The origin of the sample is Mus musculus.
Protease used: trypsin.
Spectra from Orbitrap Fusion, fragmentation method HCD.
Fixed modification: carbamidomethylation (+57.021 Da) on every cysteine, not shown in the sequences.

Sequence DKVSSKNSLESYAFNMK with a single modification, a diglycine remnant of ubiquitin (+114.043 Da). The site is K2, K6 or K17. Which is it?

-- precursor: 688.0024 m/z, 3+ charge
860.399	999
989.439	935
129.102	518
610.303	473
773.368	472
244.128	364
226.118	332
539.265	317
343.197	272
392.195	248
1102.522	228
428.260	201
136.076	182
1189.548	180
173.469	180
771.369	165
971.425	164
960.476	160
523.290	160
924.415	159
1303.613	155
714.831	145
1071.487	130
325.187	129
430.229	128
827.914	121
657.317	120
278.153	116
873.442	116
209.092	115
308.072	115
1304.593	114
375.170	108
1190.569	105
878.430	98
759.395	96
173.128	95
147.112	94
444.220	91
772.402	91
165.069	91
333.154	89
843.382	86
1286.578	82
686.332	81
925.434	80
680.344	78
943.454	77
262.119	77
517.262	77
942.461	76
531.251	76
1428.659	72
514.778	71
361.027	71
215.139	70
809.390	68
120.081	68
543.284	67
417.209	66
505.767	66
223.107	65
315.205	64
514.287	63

K6 bears the modification, and the peptide is DKVSSK(+114.04)NSLESYAFNMK. The site that agrees with b(2) at 244.128, b(3) at 343.197 and b(4) at 430.229 is K6 and not K2. K6 fits y(4) at 539.265, y(5) at 610.303 and y(8) at 989.439; the alternative, K17, fails to.

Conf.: secure
Assigned peaks: 147.112 = y(1) +K, 278.153 = y(2) +M, 392.195 = y(3) +N, 539.265 = y(4) +F, 610.303 = y(5) +A, 773.368 = y(6) +Y, 860.399 = y(7) +S, 989.439 = y(8) +E, 1102.522 = y(9) +L, 1189.548 = y(10) +S, 1303.613 = y(11) +N, 244.128 = b(2) +DK, 343.197 = b(3) +V, 430.229 = b(4) +S, 517.262 = b(5) +S, 759.395 = b(6) +K(+114.04), 873.442 = b(7) +N, 960.476 = b(8) +S, 129.102 = y(1)-H2O, 375.170 = y(3)-NH3, 843.382 = y(7)-NH3, 971.425 = y(8)-H2O, 1286.578 = y(11)-NH3, 226.118 = b(2)-H2O, 325.187 = b(3)-H2O, 942.461 = b(8)-H2O, 943.454 = b(8)-NH3, 315.205 = a(3), 262.119 = int(FN), 333.154 = int(AFN), 417.209 = int(SSK(+114.04)), 444.220 = int(SK(+114.04)N), 531.251 = int(SSK(+114.04)N), 120.081 = imm. F, 136.076 = imm. Y